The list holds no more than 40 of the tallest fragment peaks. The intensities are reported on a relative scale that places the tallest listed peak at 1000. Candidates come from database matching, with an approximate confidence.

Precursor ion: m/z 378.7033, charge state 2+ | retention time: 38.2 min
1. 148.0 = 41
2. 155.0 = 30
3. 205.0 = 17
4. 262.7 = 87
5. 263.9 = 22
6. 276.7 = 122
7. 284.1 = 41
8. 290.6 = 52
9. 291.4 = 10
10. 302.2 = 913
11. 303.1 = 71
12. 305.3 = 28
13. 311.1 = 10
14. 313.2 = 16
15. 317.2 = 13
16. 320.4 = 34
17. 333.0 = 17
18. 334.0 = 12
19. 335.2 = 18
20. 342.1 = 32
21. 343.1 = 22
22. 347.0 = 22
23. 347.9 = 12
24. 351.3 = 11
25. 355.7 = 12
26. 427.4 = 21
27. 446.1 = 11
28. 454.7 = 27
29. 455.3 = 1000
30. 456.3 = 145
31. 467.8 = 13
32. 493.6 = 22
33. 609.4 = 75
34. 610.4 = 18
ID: GRQIPGE (99%)
Mods: none
Calculated mass: 755.3926 Da
Error: -0.7 ppm
Bonds covered: 4 of 6
Source protein: Small ribosomal subunit protein eS21 (rps21, P05764)
Position in protein: 43-49
Measured neutral mass: 755.392 Da
Matched peaks: 455.3: b4, 302.2: y3, 456.3: b4 13C, 276.7: b5^2, 609.4: b6, 148.0: y1, 284.1: y3-H2O, 342.1: b3, 610.4: b6 13C

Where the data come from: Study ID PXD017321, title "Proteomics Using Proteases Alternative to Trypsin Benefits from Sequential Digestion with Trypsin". The specimen is from Schizosaccharomyces pombe OY26. Recorded for this sample: strain: oy26; material: whole cell lysate; extract: in-gel digest with GluC. Enzymatic digestion was performed using Glu-C. Setup: LTQ Orbitrap Elite, CID. Low-resolution MS/MS; allow 0.5 m/z on fragment masses.